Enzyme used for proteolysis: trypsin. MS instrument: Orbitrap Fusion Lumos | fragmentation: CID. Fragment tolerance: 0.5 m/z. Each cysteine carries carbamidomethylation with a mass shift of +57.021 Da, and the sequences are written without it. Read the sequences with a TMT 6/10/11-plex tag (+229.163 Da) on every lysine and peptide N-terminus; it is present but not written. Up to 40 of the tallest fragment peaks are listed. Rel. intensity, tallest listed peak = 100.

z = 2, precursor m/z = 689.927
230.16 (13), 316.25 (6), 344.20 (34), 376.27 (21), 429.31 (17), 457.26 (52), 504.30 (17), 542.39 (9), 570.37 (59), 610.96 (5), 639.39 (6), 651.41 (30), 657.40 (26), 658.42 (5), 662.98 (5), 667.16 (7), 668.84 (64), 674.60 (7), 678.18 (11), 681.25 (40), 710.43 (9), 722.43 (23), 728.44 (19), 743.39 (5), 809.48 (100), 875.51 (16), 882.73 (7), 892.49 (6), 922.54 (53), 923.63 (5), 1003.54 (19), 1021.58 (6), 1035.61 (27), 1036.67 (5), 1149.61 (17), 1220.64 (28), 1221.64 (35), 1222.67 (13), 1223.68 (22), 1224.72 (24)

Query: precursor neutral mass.
1377.839 Da, obtained as 2 × (m/z − 1.00728).

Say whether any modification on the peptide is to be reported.
No.

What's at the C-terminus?
Residue: lysine (K).

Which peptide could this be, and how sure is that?
NLISAFQK
Probability correct: 0.99
Close rivals: -

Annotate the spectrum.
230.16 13 unassigned
316.25 6 a1
344.20 34 b1
376.27 21 y1
429.31 17 a2
457.26 52 b2
504.30 17 y2
542.39 9 a3
570.37 59 b3
610.96 5 unassigned
639.39 6 b4-H2O
651.41 30 y3
657.40 26 b4
658.42 5 b4 M+1
662.98 5 unassigned
667.16 7 unassigned
668.84 64 unassigned
674.60 7 unassigned
678.18 11 unassigned
681.25 40 parent-H2O 2+
710.43 9 b5-H2O
722.43 23 y4
728.44 19 b5
743.39 5 unassigned
809.48 100 y5
875.51 16 b6
882.73 7 unassigned
892.49 6 unassigned
922.54 53 y6
923.63 5 y6 M+1
1003.54 19 b7
1021.58 6 unassigned
1035.61 27 y7
1036.67 5 y7 M+1
1149.61 17 unassigned
1220.64 28 unassigned
1221.64 35 unassigned
1222.67 13 unassigned
1223.68 22 unassigned
1224.72 24 unassigned

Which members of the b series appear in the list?
b1, b2, b3, b4, b5, b6 and b7.

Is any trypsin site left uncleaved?
Missed cleavages: none.

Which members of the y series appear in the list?
y1, y2, y3, y4, y5, y6 and y7.